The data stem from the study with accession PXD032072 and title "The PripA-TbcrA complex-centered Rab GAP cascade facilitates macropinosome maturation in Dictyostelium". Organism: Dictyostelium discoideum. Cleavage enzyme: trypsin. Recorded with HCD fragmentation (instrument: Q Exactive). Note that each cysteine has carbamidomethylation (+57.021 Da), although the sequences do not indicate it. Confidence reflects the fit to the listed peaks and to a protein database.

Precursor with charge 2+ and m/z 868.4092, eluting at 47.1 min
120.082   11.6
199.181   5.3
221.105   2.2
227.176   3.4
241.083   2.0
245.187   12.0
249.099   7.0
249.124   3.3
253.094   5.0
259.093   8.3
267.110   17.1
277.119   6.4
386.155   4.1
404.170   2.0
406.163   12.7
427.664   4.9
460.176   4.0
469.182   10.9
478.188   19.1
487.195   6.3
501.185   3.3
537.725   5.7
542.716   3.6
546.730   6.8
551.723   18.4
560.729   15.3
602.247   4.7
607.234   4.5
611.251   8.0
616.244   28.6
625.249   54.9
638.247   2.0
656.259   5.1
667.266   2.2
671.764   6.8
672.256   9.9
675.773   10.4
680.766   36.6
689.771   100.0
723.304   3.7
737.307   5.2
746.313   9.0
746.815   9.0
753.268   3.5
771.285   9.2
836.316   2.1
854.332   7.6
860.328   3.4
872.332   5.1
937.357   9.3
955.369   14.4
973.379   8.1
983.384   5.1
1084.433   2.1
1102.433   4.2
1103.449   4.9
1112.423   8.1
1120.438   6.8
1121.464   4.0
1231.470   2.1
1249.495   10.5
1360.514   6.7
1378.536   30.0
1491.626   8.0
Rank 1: EHHDHDTTFEEIII
Certainty: high
Mods: none
Molecular formula: C76H110N20O27
Error: +10.9 ppm
Bonds covered: 10 of 13
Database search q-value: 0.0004
Protein's organism: Dictyostelium discoideum
Precursor neutral mass: 1734.804 Da
Assigned peaks: 689.771 b11^2, 625.249 b10^2, 680.766 b11-H2O^2, 1378.536 b11, 616.244 b10-H2O^2, 478.188 b8-H2O^2, 551.723 b9-H2O^2, 267.110 b2, 560.729 b9^2, 955.369 b8-H2O, 406.163 int. FEE, 245.187 y2, 120.082 immonium F, 1249.495 b10, 771.285 b6, 746.815 b12^2 isotope, 746.313 b12^2, 259.093 int. EE, 973.379 b8, 1491.626 b12, 249.099 b2-H2O, 1360.514 b11-H2O, 277.119 int. FE, 487.195 b8^2, 737.307 b12-H2O^2, 656.259 b5, 872.332 b7, 253.094 int. HD, 427.664 b7-H2O^2, 1102.433 b9-H2O, 386.155 b3-H2O, 753.268 b6-H2O, 227.176 y2-H2O, 501.185 b4-H2O, 249.124 int. TF, 404.170 b3, 638.247 b5-H2O, 241.083 int. EE-H2O